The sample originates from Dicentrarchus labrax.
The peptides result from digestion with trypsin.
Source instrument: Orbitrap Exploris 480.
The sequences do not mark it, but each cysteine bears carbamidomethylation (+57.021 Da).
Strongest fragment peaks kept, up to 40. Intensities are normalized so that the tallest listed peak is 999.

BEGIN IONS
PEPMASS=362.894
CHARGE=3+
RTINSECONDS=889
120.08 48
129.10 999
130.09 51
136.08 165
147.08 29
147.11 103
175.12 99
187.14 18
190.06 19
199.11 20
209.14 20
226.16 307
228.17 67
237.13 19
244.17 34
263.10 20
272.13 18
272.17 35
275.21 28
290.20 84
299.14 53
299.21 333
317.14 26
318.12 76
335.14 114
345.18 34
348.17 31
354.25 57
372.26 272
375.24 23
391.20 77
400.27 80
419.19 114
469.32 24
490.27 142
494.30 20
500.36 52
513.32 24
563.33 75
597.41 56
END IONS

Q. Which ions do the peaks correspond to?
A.
m/z 147.11: y(1)
m/z 275.21: y(2)
m/z 372.26: y(3)
m/z 500.36: y(4)
m/z 597.41: y(5)
m/z 299.21: y(5)^2+
m/z 494.30: y(8)^2+
m/z 228.17: b(2)
m/z 375.24: b(3)
m/z 490.27: b(4)
m/z 129.10: y(1)-H2O
m/z 130.09: y(1)-NH3
m/z 354.25: y(3)-H2O
m/z 391.20: KFD internal
m/z 120.08: immonium F

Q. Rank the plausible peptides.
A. VKFDPKPKK (prob. 99%)

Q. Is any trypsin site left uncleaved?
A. 2 in total, after K2 and K8.

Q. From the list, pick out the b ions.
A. b2, b3 and b4.

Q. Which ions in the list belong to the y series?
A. y1, y2, y3, y4, y5 and y8.

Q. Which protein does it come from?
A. Serpin peptidase inhibitor, clade G (C1 inhibitor), member 1 (serping1, A0A8C4IUI1), residues 400 to 408.